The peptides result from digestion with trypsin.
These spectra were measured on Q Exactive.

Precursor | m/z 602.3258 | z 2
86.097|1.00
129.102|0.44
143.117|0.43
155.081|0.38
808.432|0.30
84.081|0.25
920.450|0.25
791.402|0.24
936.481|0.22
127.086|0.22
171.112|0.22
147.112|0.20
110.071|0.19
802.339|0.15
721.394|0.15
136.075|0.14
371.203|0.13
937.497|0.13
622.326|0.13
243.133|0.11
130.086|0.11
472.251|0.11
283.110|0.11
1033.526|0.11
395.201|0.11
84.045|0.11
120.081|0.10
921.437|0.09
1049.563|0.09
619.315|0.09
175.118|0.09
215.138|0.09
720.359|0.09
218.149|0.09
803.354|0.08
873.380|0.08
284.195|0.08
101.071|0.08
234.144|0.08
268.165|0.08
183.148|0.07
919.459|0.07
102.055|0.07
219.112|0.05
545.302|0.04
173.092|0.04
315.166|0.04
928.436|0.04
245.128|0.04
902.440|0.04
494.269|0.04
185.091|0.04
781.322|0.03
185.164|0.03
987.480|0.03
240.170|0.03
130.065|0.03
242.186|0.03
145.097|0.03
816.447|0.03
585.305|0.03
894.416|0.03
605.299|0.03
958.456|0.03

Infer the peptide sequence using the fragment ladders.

The precursor's neutral mass is 1202.637 Da, given m/z 602.3258 and charge 2+.

From a start of water plus a proton (19.018), the y ions read from the C-terminal end:
y1 147.112: +128.094 = K
y2 234.144: +87.032 = S
y3 371.203: +137.059 = H
y4 472.251: +101.048 = T
y5 619.315: +147.064 = F
y6 720.359: +101.044 = T
y7 791.402: +71.043 = A
y8 920.450: +129.048 = E
y9 1033.526: +113.076 = L/I
Final y -> MH+: 170.12 = a gap that could be A + V, or G + L/I

b ions: N-terminus first, starting mass one proton (1.007):
b2 171.112: +170.105 = a gap that could be A + V, or G + L/I
b3 284.195: +113.083 = L/I

The steps fix <170.105>LEATFTHSK, where a mass stands for residues that they leave open. Any L could be I.

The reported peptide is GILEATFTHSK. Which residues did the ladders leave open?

GI weighs 170.106, for the gap of 170.105.
Calculated mass 1202.630 Da; observed 1202.637 Da.

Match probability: 90%
Fragment annotation: 147.112 -> y1, 234.144 -> y2, 371.203 -> y3, 472.251 -> y4, 619.315 -> y5, 720.359 -> y6, 791.402 -> y7, 920.450 -> y8, 1033.526 -> y9, 171.112 -> b2, 284.195 -> b3, 129.102 -> y1-H2O, 130.086 -> y1-NH3, 902.440 -> y8-H2O, 143.117 -> a2, 145.097 -> internal AT-CO, 155.081 -> internal AT-H2O, 173.092 -> internal AT, 215.138 -> internal LE-CO, 243.133 -> internal LE, 84.045 -> imm. E-H2O, 84.081 -> imm. K-NH3, 86.097 -> imm. L/I, 102.055 -> imm. E, 110.071 -> imm. H, 120.081 -> imm. F